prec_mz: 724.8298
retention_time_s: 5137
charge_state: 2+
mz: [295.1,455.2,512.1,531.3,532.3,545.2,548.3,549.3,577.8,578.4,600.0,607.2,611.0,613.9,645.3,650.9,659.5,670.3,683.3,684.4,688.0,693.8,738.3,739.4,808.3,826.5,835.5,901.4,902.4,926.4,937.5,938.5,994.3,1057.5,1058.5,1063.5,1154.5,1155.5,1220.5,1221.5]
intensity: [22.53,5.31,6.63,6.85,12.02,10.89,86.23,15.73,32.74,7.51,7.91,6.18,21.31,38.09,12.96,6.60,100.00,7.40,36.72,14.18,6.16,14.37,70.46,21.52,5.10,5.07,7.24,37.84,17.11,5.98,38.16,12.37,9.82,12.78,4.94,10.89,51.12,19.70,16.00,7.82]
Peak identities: 295.1: y(2) +YL, 455.2: y(3) +C(cam), 512.1: y(4) +G, 738.3: y(6) +PE, 901.4: y(7) +Y, 1057.5: y(8) +R, 1220.5: y(9) +Y, 611.0: y(9)++, 548.3: b(4), 808.3: b(6) +YP, 937.5: b(7) +E, 994.3: b(8) +G, 1154.5: b(9) +C(cam), 577.8: b(9)++, 659.5: b(10)++ +Y, 531.3: b(4)-NH3, 549.3: b(4) 13C, 739.4: y(6) 13C, 902.4: y(7) 13C, 938.5: b(7) 13C, 1058.5: y(8) 13C, 1155.5: b(9) 13C, 1221.5: y(9) 13C
Leading candidate: DIYRYPEGC(cam)YL
Conf.: secure, 99%
Modifications: carbamidomethylation on C9
Elemental formula: C66H93N15O20S
Precursor mass error: +0.6 ppm
Explained intensity: 75%
Bond coverage: 9 of 10
Protein: NAD-dependent malic enzyme (mae2, P40375)
Taxon: Schizosaccharomyces pombe
Neutral mass: 1447.645 Da

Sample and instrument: Sample origin: Schizosaccharomyces pombe OY26. Experimental condition: strain: oy26; material: whole cell lysate; extract: in-gel digest with AspN. The peptides result from digestion with Asp-N. Mass spectrometer: LTQ Orbitrap Elite. Fragmentation method: CID. Fragment masses are of low resolution, good to about 0.5 m/z.